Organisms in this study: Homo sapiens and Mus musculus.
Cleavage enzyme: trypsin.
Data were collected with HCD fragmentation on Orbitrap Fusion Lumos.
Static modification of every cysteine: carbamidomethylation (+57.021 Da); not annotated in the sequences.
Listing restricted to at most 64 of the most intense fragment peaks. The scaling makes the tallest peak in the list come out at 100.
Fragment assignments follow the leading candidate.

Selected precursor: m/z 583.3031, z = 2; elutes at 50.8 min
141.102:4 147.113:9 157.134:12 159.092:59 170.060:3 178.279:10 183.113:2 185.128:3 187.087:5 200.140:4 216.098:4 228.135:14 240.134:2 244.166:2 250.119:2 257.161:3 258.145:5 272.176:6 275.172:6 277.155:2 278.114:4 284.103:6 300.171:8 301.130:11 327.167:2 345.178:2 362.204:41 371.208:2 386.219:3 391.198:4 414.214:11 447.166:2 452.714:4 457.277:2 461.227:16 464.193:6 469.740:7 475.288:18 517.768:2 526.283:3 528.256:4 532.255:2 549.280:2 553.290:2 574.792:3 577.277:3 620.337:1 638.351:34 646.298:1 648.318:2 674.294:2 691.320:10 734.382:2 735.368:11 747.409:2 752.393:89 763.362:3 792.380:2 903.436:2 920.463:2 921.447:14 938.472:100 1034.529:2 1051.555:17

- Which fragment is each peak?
  938.472: y7, 752.393: y6, 159.092: imm. W, 362.204: y3, 638.351: y5, 475.288: y4, 1051.555: y8, 461.227: y7-NH3++, 228.135: b2, 921.447: y7-NH3, 301.130: WN internal, 735.368: y6-NH3, 414.214: b3, 691.320: b5, 147.113: y1, 300.171: LW internal, 469.740: y7++, 275.172: y2, 464.193: WNY internal, 272.176: LW-CO internal, 258.145: y2-NH3, 391.198: NYL internal, 216.098: SQ internal, 528.256: b4, 200.140: a2, 278.114: NY internal, 526.283: y8++, 257.161: y2-H2O, 574.792: prec-NH3++, 577.277: LWNY internal, 386.219: a3, 674.294: b5-NH3, 1034.529: y8-NH3, 734.382: y6-H2O, 920.463: y7-H2O, 250.119: NY-CO internal, 345.178: y3-NH3, 277.155: YL internal, 457.277: y4-H2O, 517.768: y8-NH3++, 620.337: y5-H2O

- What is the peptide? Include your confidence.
  (+43.01)-ALWNYLSQK [85%]

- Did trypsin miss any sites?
  Count: 0.